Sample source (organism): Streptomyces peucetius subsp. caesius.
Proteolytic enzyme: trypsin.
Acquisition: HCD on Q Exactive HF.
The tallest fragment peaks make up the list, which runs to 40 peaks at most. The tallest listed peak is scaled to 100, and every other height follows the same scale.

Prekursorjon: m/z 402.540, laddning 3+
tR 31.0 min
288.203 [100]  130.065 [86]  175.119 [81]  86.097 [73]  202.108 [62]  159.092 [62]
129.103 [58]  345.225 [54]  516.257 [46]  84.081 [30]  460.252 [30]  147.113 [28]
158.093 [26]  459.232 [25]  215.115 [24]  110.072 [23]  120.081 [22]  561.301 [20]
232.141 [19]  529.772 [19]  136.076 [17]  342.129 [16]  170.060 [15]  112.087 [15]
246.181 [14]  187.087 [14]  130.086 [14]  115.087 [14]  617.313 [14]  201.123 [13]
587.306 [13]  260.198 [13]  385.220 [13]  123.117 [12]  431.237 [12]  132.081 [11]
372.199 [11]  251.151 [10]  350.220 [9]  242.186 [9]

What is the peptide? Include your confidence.
1. RSGASWTDIGR (prob. 99%)

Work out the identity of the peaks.
y1: 175.119
y2: 232.141
y3: 345.225
y4: 460.252
y5: 561.301
b4: 372.199
b5: 459.232
b10^2+: 516.257
y1-17: 158.093
y2-17: 215.115
a5: 431.237
immonium L/I: 86.097
immonium R-17: 112.087
immonium W: 159.092

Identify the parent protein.
ATP-dependent Clp protease ATP-binding subunit (OGH68_25595, A0ABY6IF90), residues 58 to 68.

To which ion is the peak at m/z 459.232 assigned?
Ion: b5. m/z: 459.232. Corresponds to the first 5 residues (RSGAS), charge 1+.